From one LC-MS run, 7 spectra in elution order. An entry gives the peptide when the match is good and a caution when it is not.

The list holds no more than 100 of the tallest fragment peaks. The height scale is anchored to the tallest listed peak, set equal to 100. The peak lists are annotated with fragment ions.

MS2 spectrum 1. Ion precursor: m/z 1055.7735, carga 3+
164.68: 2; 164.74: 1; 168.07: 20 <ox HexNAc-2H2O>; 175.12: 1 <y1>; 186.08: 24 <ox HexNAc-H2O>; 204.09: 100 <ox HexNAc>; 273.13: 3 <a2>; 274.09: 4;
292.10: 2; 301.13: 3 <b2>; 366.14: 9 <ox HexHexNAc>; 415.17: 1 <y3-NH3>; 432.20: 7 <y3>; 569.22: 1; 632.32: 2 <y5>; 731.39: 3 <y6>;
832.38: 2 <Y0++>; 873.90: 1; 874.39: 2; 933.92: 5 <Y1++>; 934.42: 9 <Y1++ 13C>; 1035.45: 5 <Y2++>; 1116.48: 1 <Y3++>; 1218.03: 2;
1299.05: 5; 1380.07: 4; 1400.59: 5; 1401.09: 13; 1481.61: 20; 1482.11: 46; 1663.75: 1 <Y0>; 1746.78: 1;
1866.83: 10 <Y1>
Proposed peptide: HYTNSSQDVTVPC[+57.0215]R, glycosylated (about 1502 Da of glycan, composition uncertain)
Reliability: 0.90
Not ruled out: none found

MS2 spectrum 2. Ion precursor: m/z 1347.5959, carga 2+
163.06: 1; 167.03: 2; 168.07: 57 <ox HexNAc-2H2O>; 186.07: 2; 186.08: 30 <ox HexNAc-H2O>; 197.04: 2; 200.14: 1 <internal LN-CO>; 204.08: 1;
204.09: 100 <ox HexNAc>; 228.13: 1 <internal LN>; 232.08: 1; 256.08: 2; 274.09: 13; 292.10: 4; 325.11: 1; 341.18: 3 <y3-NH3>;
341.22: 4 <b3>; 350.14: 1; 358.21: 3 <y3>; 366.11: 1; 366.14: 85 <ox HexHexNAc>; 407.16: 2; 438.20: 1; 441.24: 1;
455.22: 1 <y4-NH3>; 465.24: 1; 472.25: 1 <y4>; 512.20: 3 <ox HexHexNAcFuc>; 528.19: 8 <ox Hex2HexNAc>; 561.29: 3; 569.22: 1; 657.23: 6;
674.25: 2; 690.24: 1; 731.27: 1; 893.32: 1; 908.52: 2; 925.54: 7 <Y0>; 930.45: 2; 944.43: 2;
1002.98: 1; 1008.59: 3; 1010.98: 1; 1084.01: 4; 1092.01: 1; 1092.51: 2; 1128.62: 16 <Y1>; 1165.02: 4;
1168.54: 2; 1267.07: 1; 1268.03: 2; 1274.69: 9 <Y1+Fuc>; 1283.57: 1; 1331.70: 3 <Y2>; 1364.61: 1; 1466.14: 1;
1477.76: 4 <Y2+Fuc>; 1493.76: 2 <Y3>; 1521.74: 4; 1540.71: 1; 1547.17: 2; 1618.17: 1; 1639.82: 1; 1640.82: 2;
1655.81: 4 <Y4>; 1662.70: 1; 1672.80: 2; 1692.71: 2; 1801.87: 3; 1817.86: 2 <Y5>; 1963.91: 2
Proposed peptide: LLNINPNK with an N-glycan of about 1769 Da, composition not settled
Reliability: 0.90
Not ruled out: none found

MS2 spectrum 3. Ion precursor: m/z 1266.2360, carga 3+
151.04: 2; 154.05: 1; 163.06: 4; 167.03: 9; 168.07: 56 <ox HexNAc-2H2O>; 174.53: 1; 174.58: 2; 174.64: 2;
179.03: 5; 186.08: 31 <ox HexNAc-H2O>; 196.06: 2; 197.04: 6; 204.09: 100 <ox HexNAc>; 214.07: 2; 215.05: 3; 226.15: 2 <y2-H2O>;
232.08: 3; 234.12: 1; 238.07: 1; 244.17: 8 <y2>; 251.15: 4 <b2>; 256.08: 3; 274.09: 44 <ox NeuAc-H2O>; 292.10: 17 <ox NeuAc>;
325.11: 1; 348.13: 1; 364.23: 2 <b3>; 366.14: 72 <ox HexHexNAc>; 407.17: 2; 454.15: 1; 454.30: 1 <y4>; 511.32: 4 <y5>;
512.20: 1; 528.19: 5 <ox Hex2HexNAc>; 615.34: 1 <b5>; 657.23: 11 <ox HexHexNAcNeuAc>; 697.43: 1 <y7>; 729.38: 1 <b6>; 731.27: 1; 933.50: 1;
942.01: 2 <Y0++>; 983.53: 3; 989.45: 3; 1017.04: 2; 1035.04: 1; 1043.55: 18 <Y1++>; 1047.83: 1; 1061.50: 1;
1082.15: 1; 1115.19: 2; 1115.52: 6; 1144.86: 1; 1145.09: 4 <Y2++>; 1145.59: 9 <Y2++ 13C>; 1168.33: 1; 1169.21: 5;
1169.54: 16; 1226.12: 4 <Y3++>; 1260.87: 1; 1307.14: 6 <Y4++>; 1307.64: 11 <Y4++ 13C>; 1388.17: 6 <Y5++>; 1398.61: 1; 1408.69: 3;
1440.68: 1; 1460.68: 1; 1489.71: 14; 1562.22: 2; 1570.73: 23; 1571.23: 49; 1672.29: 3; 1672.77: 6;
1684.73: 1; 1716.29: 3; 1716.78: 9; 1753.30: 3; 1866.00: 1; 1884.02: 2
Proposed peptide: LHINHNNLTESVGPLPK plus an N-glycan near 1914 Da; its composition is open
Reliability: 0.90
Not ruled out: none found

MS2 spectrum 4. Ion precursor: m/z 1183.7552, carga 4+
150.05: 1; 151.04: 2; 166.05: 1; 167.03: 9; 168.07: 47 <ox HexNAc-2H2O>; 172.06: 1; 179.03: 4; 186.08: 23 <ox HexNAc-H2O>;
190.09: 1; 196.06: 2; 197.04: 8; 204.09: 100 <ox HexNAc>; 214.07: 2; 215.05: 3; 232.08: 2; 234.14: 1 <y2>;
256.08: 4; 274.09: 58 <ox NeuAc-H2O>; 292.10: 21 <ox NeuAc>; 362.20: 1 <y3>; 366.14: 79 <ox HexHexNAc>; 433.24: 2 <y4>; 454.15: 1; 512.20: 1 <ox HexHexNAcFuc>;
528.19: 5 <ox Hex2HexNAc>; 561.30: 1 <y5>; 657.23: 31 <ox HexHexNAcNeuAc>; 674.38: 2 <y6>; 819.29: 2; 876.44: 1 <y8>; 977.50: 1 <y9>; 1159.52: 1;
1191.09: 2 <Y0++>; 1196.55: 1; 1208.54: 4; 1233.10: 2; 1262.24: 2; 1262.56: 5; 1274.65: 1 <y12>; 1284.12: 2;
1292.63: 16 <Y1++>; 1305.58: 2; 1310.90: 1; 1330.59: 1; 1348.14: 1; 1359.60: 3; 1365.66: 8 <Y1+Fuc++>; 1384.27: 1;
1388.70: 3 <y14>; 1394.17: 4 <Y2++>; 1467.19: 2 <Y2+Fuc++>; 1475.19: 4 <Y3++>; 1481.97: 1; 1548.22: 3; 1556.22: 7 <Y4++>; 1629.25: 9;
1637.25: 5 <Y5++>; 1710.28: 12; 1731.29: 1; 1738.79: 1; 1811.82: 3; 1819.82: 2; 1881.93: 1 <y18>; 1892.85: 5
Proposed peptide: NN[+2350.8304]ATVHEQVGGPSLTSDLQAQSK
Reliability: 0.90
Not ruled out: none found

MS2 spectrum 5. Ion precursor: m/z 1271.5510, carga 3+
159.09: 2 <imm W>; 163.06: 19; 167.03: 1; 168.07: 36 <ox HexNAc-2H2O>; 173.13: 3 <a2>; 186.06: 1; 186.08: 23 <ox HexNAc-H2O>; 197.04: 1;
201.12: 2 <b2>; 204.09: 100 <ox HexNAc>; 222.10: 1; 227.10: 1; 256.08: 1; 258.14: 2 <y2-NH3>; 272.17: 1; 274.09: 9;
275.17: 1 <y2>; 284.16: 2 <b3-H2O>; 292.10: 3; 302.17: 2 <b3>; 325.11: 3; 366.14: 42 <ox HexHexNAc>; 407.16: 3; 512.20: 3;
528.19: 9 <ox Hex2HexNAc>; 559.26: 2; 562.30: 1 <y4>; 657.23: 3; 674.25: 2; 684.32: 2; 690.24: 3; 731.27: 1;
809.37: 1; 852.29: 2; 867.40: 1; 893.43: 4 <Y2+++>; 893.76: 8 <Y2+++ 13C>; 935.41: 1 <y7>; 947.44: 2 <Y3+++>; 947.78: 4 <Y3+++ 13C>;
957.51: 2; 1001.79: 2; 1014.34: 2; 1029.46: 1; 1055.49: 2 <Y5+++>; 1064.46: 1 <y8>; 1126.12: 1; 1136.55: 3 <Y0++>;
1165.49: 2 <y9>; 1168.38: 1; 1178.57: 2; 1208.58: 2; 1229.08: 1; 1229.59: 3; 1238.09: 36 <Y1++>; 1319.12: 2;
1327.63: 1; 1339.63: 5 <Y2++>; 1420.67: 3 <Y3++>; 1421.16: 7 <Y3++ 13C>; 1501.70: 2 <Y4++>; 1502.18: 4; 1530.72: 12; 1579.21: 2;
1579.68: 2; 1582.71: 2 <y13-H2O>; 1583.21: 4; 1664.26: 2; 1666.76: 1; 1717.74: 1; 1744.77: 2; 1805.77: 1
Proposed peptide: SITVTLGAHNITEEEDTWQK with an N-glycan of about 1541 Da, composition not settled
Reliability: 0.90
Not ruled out: none found

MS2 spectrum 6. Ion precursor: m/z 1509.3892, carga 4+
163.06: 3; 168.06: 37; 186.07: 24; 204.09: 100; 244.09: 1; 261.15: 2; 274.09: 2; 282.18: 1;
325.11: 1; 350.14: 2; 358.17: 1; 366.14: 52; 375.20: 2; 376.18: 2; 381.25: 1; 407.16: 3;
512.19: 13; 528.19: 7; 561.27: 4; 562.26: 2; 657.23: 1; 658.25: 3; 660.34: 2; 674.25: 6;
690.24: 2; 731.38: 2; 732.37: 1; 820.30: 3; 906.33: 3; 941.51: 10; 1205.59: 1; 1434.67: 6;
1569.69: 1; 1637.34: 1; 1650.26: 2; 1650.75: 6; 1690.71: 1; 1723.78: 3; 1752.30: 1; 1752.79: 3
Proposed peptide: none found

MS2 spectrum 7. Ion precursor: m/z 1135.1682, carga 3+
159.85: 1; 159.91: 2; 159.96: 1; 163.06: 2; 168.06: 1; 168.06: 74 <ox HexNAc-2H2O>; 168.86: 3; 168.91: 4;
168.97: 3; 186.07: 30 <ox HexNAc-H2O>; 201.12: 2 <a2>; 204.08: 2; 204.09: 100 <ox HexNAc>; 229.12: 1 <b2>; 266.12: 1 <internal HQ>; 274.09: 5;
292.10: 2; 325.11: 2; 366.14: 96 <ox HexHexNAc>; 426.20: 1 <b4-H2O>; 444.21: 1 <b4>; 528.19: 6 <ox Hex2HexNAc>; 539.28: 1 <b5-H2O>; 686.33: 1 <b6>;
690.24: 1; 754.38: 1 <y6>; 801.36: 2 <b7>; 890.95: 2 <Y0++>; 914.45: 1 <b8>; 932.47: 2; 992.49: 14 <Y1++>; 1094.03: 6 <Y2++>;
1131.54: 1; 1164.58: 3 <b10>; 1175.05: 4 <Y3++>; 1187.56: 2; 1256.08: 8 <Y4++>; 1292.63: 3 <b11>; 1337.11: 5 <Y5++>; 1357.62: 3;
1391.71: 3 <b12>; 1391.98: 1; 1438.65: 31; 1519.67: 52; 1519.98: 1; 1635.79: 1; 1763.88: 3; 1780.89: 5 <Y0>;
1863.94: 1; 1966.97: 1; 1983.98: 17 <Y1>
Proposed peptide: DLQSLEDILHQVENK, glycosylated (about 1623 Da of glycan, composition uncertain)
Reliability: 0.90
Not ruled out: none found

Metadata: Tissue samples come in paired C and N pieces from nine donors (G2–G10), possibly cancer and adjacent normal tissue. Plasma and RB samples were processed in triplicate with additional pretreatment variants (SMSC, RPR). Enzymatic digestion was performed using trypsin. Fragmentation was done with HCD.